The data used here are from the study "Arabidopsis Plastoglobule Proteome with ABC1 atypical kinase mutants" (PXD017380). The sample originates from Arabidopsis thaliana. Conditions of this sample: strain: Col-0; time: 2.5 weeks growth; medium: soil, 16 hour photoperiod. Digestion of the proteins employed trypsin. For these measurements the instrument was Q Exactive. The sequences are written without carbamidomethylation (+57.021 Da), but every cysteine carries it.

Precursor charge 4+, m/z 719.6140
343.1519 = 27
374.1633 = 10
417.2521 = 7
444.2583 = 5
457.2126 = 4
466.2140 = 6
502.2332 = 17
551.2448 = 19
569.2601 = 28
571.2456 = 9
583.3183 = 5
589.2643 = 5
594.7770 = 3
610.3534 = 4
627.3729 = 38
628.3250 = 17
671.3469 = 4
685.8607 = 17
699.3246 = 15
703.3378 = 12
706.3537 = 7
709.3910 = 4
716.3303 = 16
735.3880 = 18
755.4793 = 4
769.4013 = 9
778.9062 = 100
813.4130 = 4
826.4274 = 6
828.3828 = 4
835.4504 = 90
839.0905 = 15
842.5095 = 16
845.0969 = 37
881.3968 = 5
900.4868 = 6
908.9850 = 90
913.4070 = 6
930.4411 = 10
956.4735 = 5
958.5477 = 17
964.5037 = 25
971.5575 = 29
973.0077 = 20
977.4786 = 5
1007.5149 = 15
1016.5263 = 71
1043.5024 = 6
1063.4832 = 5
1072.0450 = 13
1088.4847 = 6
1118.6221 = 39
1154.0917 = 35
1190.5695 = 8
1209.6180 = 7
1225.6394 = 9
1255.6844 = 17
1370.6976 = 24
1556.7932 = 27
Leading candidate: QDVPEFQSQFLSVDHFESKPLNGVK
P(correct): 0.99
Modified residues: none
Chemical formula: C130H195N33O41
Calculated mass: 2874.4188 Da
Cleavages seen: 17 of 24
From protein: Glutamyl-tRNA(Gln) amidotransferase subunit A, chloroplastic/mitochondrial (GATA, Q9LI77)
Location: 280-304
Residues the ladder does not order: Q1-V3, P4-E5, P20-L21, N22-K25
Peak annotations: y4+ at 417.2521; int PEFQ at 502.2332; b5-H2O+ at 551.2448; b5+ at 569.2601; int PEFQS at 589.2643; y6-NH3+ at 610.3534; y6+ at 627.3729; y12++ at 685.8607; b6+ at 716.3303; y13++ at 735.3880; y7+ at 755.4793; y14++ at 778.9062; y15-H2O++ at 826.4274; y15++ at 835.4504; y8+ at 842.5095; y22+++ at 845.0969; y16-NH3++ at 900.4868; y16++ at 908.9850; b8-H2O+ at 913.4070; y17-NH3++ at 964.5037; y9+ at 971.5575; y17++ at 973.0077; y18-H2O++ at 1007.5149; y18++ at 1016.5263; y19-NH3++ at 1072.0450; y10+ at 1118.6221; y20++ at 1154.0917; y21-H2O++ at 1209.6180; y11+ at 1255.6844; y12+ at 1370.6976; y14+ at 1556.7932